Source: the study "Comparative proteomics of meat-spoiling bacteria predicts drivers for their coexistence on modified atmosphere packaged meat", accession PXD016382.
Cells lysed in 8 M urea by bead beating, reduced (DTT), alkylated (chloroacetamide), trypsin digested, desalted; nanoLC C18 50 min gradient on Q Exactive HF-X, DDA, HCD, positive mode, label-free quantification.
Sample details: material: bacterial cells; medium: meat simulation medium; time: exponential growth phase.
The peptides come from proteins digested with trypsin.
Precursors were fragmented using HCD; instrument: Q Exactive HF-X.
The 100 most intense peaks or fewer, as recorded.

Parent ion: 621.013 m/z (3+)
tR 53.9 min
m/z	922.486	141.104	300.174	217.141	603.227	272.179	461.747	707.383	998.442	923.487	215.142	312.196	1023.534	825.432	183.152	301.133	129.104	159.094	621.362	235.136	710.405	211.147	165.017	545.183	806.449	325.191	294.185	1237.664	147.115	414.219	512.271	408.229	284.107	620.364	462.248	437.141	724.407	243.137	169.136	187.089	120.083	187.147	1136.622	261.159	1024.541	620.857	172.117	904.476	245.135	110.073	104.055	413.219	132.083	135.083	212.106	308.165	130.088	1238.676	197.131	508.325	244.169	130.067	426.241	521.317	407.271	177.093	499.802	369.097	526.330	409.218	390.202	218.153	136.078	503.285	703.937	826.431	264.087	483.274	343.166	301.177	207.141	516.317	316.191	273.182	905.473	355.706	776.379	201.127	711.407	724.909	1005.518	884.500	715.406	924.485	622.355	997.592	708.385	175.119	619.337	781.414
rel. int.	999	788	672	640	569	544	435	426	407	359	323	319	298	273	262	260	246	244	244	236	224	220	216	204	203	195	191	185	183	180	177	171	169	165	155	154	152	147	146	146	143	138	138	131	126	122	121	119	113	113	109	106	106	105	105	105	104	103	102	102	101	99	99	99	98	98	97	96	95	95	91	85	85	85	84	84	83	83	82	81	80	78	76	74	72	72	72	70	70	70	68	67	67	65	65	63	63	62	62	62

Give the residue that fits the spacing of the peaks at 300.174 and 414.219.
Between the peaks lies a gap of 114.045, matching asparagine (N), for which the residue mass is 114.043.

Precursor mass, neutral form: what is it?
Result 1860.017 Da; calc: (m/z − 1.00728) × 3.

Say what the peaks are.
  147.115 y1
  218.153 y2
  516.317 y5
  710.405 y7
  355.706 y7^2
  825.432 y8
  413.219 y8^2
  922.486 y9
  461.747 y9^2
  1023.534 y10
  512.271 y10^2
  1136.622 y11
  1237.664 y12
  619.337 y12^2
  724.407 y14^2
  483.274 y14^3
  300.174 b2
  414.219 b3
  129.104 y1-18
  130.088 y1-17
  201.127 y2-17
  1005.518 y10-18
  715.406 y14-18^2
  272.179 a2
  294.185 int. PLT-18
  312.196 int. PLT
  316.191 int. TIT
  325.191 int. NPL
  426.241 int. NPLT
  526.330 int. PLTIT
  110.073 H immonium
  159.094 W immonium
  273.182 a2 isotope
  301.177 b2 isotope
  462.248 y9^2 isotope
  711.407 y7 isotope
  724.909 y14^2 isotope
  826.431 y8 isotope
  923.487 y9 isotope
  924.485 y9 2nd isotope
  1024.541 y10 isotope
  1238.676 y12 isotope

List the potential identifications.
IWNPLTITPN[Deamidated]GHANLAK (99%)